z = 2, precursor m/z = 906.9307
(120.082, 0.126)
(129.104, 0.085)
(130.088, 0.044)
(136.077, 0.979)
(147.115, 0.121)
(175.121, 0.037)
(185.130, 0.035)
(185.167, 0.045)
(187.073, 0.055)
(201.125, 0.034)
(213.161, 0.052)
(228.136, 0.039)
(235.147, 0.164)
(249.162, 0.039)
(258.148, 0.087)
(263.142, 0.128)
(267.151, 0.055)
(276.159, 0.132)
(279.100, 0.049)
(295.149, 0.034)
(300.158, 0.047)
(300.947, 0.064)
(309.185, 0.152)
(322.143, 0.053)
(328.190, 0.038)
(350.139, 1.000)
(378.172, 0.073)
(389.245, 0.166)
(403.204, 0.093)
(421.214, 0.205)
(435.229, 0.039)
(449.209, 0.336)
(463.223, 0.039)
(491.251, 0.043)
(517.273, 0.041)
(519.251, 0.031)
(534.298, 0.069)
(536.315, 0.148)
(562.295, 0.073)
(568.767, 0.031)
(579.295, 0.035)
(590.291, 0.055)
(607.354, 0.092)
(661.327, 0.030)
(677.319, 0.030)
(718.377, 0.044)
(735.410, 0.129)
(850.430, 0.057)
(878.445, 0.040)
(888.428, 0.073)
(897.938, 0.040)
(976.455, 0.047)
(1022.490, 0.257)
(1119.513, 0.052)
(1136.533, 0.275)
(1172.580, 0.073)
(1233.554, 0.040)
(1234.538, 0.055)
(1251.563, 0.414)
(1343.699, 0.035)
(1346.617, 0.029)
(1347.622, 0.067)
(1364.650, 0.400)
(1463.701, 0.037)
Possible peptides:
- ADYVLDNN[Deamidated]GDQAFLEK: 0.95
Elemental formula: C79H117N19O30
Monoisotopic mass: 1811.8214 Da
Intensity explained: 83%
Organism: Leuconostoc gasicomitatum
Observed mass: 1811.847 Da
Marked peaks:
- imm F, 120.08
- y1-H2O, 129.10
- y1-NH3, 130.09
- imm Y, 136.08
- y1, 147.12
- internal VL-CO, 185.17
- b2, 187.07
- internal VL, 213.16
- internal YV-CO, 235.15
- y2-H2O, 258.15
- internal YV, 263.14
- y2, 276.16
- internal DY, 279.10
- a3, 322.14
- internal VLD, 328.19
- b3, 350.14
- internal DYV, 378.17
- y3, 389.25
- a4, 421.21
- b4, 449.21
- a5, 534.30
- y4, 536.32
- b5, 562.30
- y10(2+), 568.77
- y5, 607.35
- b6, 677.32
- y6-NH3, 718.38
- y6, 735.41
- y7, 850.43
- y9, 1022.49
- y10-NH3, 1119.51
- y10, 1136.53
- y11-H2O, 1233.55
- y11-NH3, 1234.54
- y11, 1251.56
- y12-NH3, 1347.62
- y12, 1364.65
- y13, 1463.70

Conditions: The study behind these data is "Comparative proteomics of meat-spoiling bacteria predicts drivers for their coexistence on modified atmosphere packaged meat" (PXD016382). Experimental condition: material: bacterial cells; medium: meat simulation medium; time: exponential growth phase. Enzyme used for proteolysis: trypsin. Acquired on Q Exactive HF-X with HCD.